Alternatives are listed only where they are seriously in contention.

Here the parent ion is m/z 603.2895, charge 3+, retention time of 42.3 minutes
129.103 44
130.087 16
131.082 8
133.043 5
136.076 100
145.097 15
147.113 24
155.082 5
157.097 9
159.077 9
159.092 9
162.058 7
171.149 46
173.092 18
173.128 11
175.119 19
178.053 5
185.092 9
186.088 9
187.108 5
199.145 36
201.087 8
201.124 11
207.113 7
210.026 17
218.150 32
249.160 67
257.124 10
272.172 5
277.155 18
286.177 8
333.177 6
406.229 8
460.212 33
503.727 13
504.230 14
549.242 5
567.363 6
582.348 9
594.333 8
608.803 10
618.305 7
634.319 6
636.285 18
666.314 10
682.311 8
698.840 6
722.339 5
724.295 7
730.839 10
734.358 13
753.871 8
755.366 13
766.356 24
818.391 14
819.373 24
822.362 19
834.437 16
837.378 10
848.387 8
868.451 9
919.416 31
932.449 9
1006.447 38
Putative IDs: {"LYAEDNGLIHM[+15.9949]ETSAK": "very high, 99%"}
Chemical formula: C77H122N20O28S; Precursor mass error: +0.5 ppm; Explained intensity: 46%; Protein's organism: Ectocarpus siliculosus; Precursor neutral mass: 1806.847 Da; Residues whose order the peaks leave open: L1-Y2, N6-L8, M11-E12, T13-S14
Peaks accounted for:
ion	m/z
y1	147.113
y2	218.150
y4	406.229
y6	682.311
y7	819.373
y8	932.449
y11 2+	608.803
y12 2+	666.314
y13 2+	730.839
y14 2+	766.356
b2	277.155
y1-H2O	129.103
y1-NH3	130.087
y2-NH3	201.124
y6-CH4SO	618.305
y7-CH4SO	755.366
y8-CH4SO	868.451
y12-CH4SO 2+	634.319
y13-CH4SO 2+	698.840
y14-CH4SO 2+	734.358
a2	249.160
immonium Y	136.076
Looks chimeric with: VVSPWSSEDAK [z=2] - b2 199.145, b3 286.177, y3 333.177, y6 636.285, y7 822.362, y8 919.416, y9 1006.447

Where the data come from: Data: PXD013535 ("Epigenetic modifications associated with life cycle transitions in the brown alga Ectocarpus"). The biological source of the sample is Ectocarpus siliculosus. Recorded for this sample: strain: Ec32; material: histones from isolated nuclei; extract: acid-extracted histones, SDS-PAGE gel band, protease digest. Proteins were proteolysed with trypsin. Precursors were fragmented using HCD; instrument: Q Exactive HF-X.